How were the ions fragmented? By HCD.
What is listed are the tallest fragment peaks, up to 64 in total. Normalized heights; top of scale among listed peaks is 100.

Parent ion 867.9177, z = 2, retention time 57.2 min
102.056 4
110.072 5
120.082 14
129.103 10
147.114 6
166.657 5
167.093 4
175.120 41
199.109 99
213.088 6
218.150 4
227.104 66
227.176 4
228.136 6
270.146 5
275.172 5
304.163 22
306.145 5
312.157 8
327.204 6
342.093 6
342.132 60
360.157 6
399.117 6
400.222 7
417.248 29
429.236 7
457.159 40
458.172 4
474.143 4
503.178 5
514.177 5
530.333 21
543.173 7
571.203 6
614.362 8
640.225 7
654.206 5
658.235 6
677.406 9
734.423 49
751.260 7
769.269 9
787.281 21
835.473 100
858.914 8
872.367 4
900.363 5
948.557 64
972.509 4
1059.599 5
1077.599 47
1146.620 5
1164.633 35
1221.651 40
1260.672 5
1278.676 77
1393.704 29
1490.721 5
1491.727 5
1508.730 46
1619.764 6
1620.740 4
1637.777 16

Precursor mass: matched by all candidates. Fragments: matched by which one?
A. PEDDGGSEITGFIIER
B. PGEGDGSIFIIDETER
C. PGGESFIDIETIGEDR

A = PEDDGGSEITGFIIER.

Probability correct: 99%
Labelled peaks: 835.473 y7 | 199.109 a2 | 1278.676 y12 | 227.104 b2 | 948.557 y8 | 342.132 b3 | 734.423 y6 | 1077.599 y9 | 1508.730 y14 | 175.120 y1 | 457.159 b4 | 1221.651 y11 | 1164.633 y10 | 1393.704 y13 | 417.248 y3 | 304.163 y2 | 530.333 y4 | 787.281 b8 | 1637.777 y15 | 120.082 immonium F | 769.269 b8-H2O | 677.406 y5 | 858.914 p-H2O 2+ | 400.222 y3-NH3 | 640.225 b7-H2O | 658.235 b7 | 1619.764 y15-H2O | 571.203 b6 | 1146.620 y10-H2O | 1491.727 y14-H2O M+1 | 514.177 b5 | 306.145 internal-TGF | 900.363 b9 | 1490.721 y14-H2O | 1260.672 y12-H2O | 102.056 immonium E | 872.367 a9 | 1620.740 y15-NH3 | 227.176 internal-II